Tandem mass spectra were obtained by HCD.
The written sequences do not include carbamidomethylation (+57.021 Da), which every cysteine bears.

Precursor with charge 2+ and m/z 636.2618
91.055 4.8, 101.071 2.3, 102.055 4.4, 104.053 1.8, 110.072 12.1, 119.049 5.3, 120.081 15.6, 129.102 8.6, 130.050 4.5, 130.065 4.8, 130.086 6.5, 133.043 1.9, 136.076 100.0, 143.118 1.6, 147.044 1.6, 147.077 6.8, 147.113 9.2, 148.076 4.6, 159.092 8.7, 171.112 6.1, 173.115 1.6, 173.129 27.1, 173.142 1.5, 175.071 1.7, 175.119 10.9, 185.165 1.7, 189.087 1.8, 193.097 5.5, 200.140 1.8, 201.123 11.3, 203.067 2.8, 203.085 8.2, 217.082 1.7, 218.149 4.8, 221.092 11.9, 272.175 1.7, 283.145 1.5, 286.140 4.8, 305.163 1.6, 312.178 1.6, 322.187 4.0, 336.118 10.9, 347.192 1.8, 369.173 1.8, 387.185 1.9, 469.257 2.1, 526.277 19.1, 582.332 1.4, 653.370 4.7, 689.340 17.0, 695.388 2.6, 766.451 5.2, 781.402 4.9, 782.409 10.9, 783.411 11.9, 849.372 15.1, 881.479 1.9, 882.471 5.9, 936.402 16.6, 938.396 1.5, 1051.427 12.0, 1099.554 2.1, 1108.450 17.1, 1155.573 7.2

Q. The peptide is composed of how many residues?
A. Peptide length = 10 residues.

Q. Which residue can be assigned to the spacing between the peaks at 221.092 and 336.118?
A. A residue mass of 115.027, that of aspartate (D), matches the observed gap of 115.026.

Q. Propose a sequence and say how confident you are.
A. YGDSCYGFFR
Certainty: confident
Other candidates: none

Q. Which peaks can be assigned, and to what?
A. 175.119: y1+, 322.187: y2+, 469.257: y3+, 526.277: y4+, 689.340: y5+, 849.372: y6+, 936.402: y7+, 1051.427: y8+, 1108.450: y9+, 221.092: b2+, 336.118: b3+, 305.163: y2-NH3+, 193.097: a2+, 175.071: DS-CO internal, 203.067: DS internal, 120.081: immonium F, 133.043: immonium C(cam), 136.076: immonium Y

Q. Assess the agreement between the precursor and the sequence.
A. m/z calculated: 636.2611. Resulting error: +1.1 ppm.

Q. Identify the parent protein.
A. C-type lectin domain family 1 member B (CLEC1B, Q9P126), residues 109 to 118.